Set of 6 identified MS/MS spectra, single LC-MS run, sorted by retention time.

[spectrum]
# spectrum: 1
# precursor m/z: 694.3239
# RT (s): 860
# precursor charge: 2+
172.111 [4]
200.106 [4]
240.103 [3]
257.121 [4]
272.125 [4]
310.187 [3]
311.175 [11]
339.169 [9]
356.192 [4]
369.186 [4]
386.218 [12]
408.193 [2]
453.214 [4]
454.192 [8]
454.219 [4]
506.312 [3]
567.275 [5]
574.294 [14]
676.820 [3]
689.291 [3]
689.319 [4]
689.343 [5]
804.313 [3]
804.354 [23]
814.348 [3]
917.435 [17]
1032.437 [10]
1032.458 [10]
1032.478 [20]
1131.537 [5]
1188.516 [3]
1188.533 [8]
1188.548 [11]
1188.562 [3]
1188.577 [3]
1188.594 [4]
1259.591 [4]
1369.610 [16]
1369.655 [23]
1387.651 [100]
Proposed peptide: QAGVDIDDSTPNR
Confidence: very high
Calculated monoisotopic mass: 1386.6375 Da | Cleavages seen: 9 of 12 | Stretches of unproven order: S9-T10, P11-R13
Fragment matches: 172.111 = a2; 200.106 = b2; 257.121 = b3; 272.125 = internal GVD; 339.169 = b4-NH3; 356.192 = b4; 369.186 = y3-NH3; 386.218 = y3; 453.214 = b5-H2O; 454.192 = b5-NH3; 567.275 = b6-NH3; 574.294 = y5; 689.319 = y6; 804.354 = y7; 814.348 = b8; 917.435 = y8; 1032.458 = y9; 1131.537 = y10; 1188.548 = y11; 1259.591 = y12; 1387.651 = prec

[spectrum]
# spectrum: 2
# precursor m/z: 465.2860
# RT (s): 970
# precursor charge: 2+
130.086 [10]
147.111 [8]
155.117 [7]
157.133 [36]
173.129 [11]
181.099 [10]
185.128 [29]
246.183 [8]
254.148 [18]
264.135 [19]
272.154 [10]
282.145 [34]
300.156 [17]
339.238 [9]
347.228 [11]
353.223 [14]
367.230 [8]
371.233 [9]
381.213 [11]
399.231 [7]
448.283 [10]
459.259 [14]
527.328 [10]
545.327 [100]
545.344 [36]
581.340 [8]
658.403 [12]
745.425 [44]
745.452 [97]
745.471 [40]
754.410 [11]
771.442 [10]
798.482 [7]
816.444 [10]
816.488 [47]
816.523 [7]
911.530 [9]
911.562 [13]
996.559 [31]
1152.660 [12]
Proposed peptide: LASLPTTVK
Confidence: very high
Calculated monoisotopic mass: 928.5593 Da | Cleavages seen: 8 of 8 | Stretches of unproven order: none
Fragment matches: 130.086 = y1-NH3; 147.111 = y1; 157.133 = a2; 185.128 = b2; 246.183 = y2; 254.148 = b3-H2O; 282.145 = internal PTT-H2O; 300.156 = internal PTT; 347.228 = y3; 367.230 = b4-H2O; 448.283 = y4; 527.328 = y5-H2O; 545.327 = y5; 658.403 = y6; 745.452 = y7; 798.482 = y8-H2O; 816.488 = y8

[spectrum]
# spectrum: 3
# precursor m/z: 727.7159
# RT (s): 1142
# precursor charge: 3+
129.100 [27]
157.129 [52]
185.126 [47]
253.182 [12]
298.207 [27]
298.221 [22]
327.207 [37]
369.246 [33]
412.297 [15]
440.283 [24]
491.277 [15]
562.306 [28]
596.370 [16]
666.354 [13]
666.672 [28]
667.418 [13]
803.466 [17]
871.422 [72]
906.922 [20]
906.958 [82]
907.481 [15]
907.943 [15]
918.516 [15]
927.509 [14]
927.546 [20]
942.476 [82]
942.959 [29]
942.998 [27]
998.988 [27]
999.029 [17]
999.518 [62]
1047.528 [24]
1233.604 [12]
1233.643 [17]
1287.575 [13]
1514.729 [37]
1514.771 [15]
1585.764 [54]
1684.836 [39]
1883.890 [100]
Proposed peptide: ALIAAGVAGSHWEDQLASEKK
Confidence: very high
Calculated monoisotopic mass: 2180.1226 Da | Cleavages seen: 12 of 20 | Stretches of unproven order: A1-L2, G9-H11, E13-D14, Q15-L16, S18-K21
Fragment matches: 129.100 = y1-H2O; 185.126 = b2; 298.207 = b3; 369.246 = b4; 440.283 = b5; 491.277 = y4; 562.306 = y5; 596.370 = b7; 667.418 = b8; 803.466 = y7; 871.422 = y16^2+; 906.958 = y17^2+; 942.476 = y18^2+; 998.988 = y19^2+; 1047.528 = y9; 1233.604 = y10; 1514.729 = y13; 1585.764 = y14; 1684.836 = y15; 1883.890 = y18

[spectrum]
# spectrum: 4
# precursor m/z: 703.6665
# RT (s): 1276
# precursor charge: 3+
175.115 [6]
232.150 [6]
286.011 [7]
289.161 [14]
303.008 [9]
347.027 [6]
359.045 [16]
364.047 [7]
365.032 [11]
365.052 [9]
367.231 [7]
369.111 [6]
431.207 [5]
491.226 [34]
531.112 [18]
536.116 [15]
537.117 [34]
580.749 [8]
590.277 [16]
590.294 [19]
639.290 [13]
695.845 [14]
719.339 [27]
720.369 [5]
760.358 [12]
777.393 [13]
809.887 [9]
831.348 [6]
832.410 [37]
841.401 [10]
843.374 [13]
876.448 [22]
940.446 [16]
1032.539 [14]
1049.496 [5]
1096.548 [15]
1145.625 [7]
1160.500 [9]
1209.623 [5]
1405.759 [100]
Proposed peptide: GYAHEVGEFSTVLEVSDGGR
Confidence: high
Calculated monoisotopic mass: 2107.9811 Da | Cleavages seen: 7 of 19 | Stretches of unproven order: G1-E8, F9-S10, T11-V12, S16-D17, G18-R20
Fragment matches: 289.161 = y3; 491.226 = y5; 580.749 = b11-H2O^2+; 590.294 = y6; 639.290 = b12^2+; 695.845 = b13^2+; 719.339 = y7; 760.358 = b14^2+; 809.887 = b15^2+; 832.410 = y8; 843.374 = b8; 1032.539 = y10; 1160.500 = b11-H2O

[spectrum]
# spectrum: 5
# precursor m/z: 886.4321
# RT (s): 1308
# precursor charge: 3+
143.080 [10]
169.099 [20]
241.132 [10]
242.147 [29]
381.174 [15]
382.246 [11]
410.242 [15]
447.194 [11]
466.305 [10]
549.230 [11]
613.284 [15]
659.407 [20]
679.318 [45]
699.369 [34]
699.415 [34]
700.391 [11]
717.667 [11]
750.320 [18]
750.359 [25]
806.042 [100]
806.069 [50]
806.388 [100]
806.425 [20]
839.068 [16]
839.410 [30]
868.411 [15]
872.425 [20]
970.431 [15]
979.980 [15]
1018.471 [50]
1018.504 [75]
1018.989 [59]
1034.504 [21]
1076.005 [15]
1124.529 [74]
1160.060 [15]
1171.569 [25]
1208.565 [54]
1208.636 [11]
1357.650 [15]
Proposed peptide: AAVPAPDPGPDAGAIWHYGDPLGEQR
Confidence: high
Calculated monoisotopic mass: 2656.2670 Da | Cleavages seen: 10 of 25 | Stretches of unproven order: P8-I15, Y18-D20, P21-R26
Fragment matches: 143.080 = b2; 242.147 = b3; 382.246 = a5; 410.242 = b5; 679.318 = y11^2+; 699.369 = y6; 1018.471 = y19^2+; 1034.504 = y9; 1076.005 = y20^2+; 1124.529 = y21^2+; 1160.060 = y22^2+; 1171.569 = y10; 1208.565 = y23^2+; 1357.650 = y11

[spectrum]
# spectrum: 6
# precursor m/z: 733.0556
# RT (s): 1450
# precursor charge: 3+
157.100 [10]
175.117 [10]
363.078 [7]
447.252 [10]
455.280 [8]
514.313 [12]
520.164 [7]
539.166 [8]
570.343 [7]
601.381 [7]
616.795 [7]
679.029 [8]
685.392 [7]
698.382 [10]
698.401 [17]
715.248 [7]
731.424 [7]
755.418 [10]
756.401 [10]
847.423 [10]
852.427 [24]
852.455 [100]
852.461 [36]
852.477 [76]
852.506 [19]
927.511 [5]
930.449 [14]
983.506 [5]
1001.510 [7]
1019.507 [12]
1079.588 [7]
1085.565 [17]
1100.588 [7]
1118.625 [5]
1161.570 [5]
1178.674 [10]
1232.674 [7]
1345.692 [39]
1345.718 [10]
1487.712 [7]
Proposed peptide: FIDADTLATAVNLPGPSPELR
Confidence: high
Calculated monoisotopic mass: 2196.1426 Da | Cleavages seen: 7 of 20 | Stretches of unproven order: F1-A8, T9-A10, N12-L13, P16-L20
Fragment matches: 175.117 = y1; 698.382 = y6; 755.418 = y7; 847.423 = b8; 852.455 = y8; 930.449 = b9-H2O; 1001.510 = b10-H2O; 1019.507 = b10; 1079.588 = y10; 1178.674 = y11; 1232.674 = y12-NH3; 1345.692 = b13

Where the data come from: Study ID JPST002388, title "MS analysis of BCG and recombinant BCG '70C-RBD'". The study checks expression of a recombinant fusion protein (MPB70 C-terminal region with the SARS-CoV-2 spike receptor-binding domain) in Mycobacterium bovis BCG. Culture filtrate and cell lysate of parental BCG and recombinant BCG 70C-RBD were separated by SDS-PAGE, and bands near 40 and 60 kDa were analysed by LC-MS/MS. Conditions of this sample: organism: Mycobacterium bovis BCG; medium: Sauton medium; extract: SDS-PAGE gel band, in-gel trypsin digest. Digestion of the proteins employed trypsin. Instrument = TripleTOF 5600.